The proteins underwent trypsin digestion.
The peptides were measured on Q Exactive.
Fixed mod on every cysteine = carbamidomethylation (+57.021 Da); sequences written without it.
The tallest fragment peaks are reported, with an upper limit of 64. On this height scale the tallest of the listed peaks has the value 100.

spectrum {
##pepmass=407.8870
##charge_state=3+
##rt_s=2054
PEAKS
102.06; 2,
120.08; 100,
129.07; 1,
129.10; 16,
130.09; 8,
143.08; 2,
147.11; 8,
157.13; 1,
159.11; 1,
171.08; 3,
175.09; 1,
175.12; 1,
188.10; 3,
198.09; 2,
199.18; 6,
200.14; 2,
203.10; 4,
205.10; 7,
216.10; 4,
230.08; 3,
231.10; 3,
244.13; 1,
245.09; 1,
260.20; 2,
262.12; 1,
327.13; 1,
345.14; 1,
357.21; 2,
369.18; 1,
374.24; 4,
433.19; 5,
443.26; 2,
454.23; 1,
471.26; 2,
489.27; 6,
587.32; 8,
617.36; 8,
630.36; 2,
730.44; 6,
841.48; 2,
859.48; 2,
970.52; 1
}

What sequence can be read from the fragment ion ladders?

Precursor m/z 407.8870, charge 3+, neutral mass 1220.639 Da.

The y ions, taken from the C-terminus, build up from water plus a proton (19.018):
y1 147.11: +128.09 = K
y2 260.20: +113.09 = L/I
y3 374.24: +114.04 = N
y4 489.27: +115.03 = D
y5 617.36: +128.09 = K
y6 730.44: +113.08 = L/I
y7 859.48: +129.04 = E
The whole peptide (MH+) lies 362.17 above the last y ion, matching a stretch that the mass alone does not identify

Partial sequence: <gap 362.17>ELKDNLK. Mass does not tell L from I, so L stands for either.

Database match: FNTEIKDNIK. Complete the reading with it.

The gap of 362.17 is FNT, calculated 362.159.
The whole peptide comes to 1220.640 Da, against 1220.639 measured.

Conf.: 99%
Annotated peaks: 102.06 (imm. E); 120.08 (imm. F); 129.10 (y1-H2O); 130.09 (y1-NH3); 147.11 (y1); 188.10 (int NT-CO); 198.09 (int NT-H2O); 203.10 (int TE-CO); 216.10 (int NT); 230.08 (int DN); 231.10 (int TE); 244.13 (int KD); 245.09 (b2-NH3); 260.20 (y2); 262.12 (b2); 327.13 (int NTE-H2O); 345.14 (int NTE); 357.21 (y3-NH3); 374.24 (y3); 471.26 (y4-H2O); 489.27 (y4); 617.36 (y5); 730.44 (y6); 841.48 (y7-H2O); 859.48 (y7)